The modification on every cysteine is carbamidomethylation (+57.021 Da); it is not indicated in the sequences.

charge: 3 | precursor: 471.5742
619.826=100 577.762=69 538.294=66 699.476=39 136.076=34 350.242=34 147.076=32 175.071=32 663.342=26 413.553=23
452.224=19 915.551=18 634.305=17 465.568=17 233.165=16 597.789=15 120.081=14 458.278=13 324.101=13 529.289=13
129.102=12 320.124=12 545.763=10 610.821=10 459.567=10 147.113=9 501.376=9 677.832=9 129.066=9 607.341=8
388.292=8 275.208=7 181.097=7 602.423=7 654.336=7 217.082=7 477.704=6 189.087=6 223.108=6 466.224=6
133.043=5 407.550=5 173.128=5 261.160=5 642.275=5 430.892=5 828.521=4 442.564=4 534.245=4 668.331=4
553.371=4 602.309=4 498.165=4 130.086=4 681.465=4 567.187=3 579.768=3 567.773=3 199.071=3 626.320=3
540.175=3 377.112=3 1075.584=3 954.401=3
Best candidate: SSYCSEPTLLKK 99%
Mods: only the fixed ones | Theoretical neutral mass: 1411.7017 Da | Explained intensity: 69% | Precursor neutral mass: 1411.701 Da | Residues the ladder does not order: none
Identified fragments:
mz,ion
147.113,y1
275.208,y2
388.292,y3
501.376,y4
602.423,y5
699.476,y6
350.242,y6 2+
828.521,y7
915.551,y8
458.278,y8 2+
1075.584,y9
538.294,y9 2+
619.826,y10 2+
413.553,y10 3+
663.342,y11 2+
442.564,y11 3+
175.071,b2
498.165,b4
129.102,y1-H2O
130.086,y1-NH3
681.465,y6-H2O
529.289,y9-H2O 2+
610.821,y10-H2O 2+
654.336,y11-H2O 2+
320.124,b3-H2O
567.187,b5-H2O
147.076,a2
465.568,p-H2O 3+
189.087,int. SE-CO
199.071,int. SE-H2O
217.082,int. SE
324.101,int. YC
377.112,int. CSE
540.175,int. YCSE
553.371,int. PTLLK
133.043,imm(C(cam))
136.076,imm(Y)

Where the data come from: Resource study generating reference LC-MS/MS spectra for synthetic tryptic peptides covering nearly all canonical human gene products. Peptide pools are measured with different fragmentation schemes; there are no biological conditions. Fragmentation used: HCD. These are synthetic peptides, not a digest.